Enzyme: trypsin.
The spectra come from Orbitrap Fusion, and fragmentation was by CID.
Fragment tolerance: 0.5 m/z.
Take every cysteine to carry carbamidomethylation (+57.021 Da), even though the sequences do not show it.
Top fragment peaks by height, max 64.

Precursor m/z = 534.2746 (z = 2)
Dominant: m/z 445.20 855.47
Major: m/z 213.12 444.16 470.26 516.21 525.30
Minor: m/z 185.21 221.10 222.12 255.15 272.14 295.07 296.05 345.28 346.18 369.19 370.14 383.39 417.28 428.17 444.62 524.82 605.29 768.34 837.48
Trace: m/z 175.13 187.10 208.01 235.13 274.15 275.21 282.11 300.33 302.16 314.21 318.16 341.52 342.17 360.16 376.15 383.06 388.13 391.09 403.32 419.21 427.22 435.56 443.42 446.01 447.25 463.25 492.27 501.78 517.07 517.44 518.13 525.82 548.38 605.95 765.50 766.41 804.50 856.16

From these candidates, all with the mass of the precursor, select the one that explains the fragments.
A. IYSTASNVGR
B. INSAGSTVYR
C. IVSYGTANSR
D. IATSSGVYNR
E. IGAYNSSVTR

Best fit: C
Matches among the b and y ions: 3 for A, 3 for B, 12 for C, 3 for D and 3 for E.

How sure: 99%
Interpreted peaks: 445.20 = b4-H2O, 855.47 = y8, 525.30 = parent-H2O²⁺, 213.12 = b2, 605.29 = y6, 185.21 = a2, 768.34 = y7, 272.14 = a3, 548.38 = y5, 447.25 = y4, 463.25 = b4, 175.13 = y1, 376.15 = y3, 446.01 = b4-H2O iso1, 300.33 = b3, 282.11 = b3-H2O